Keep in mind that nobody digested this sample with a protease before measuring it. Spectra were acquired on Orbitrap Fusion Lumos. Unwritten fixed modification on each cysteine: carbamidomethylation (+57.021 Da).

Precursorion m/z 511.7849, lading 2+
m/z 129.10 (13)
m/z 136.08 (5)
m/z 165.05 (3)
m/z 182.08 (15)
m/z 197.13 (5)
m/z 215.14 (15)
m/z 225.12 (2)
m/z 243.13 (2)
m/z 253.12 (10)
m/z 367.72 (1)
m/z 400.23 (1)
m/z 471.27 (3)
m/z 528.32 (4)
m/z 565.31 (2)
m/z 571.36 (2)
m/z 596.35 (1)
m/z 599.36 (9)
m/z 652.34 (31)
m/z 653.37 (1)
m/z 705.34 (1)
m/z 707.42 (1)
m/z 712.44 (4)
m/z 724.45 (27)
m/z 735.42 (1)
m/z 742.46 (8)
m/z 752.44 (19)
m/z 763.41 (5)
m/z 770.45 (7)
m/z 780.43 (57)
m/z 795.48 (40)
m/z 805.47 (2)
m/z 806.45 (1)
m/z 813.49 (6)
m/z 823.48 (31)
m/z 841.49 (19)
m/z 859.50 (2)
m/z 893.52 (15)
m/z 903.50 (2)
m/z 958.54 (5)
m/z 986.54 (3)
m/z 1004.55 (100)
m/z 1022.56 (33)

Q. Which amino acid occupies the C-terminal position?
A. Y, that is, tyrosine.

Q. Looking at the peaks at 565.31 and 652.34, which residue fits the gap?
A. Gap 87.03: serine (S), residue mass 87.03.

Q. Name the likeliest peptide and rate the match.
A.
  ELKSRGVAY - very strong, 99%

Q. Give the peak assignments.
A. 182.08 -> y1, 253.12 -> y2, 565.31 -> y5, 652.34 -> y6, 780.43 -> y7, 893.52 -> y8, 243.13 -> b2, 770.45 -> b7, 841.49 -> b8, 763.41 -> y7-NH3, 225.12 -> b2-H2O, 596.35 -> b5-H2O, 653.37 -> b6-H2O, 752.44 -> b7-H2O, 823.48 -> b8-H2O, 215.14 -> a2, 742.46 -> a7, 813.49 -> a8, 1022.56 -> prec, 400.23 -> internal-SRGV, 136.08 -> imm. Y

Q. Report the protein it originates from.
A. Transcription elongation factor SPT4 (SUPT4H1, P63272, Homo sapiens), residues 100 to 108.

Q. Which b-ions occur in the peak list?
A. b2, b7 and b8.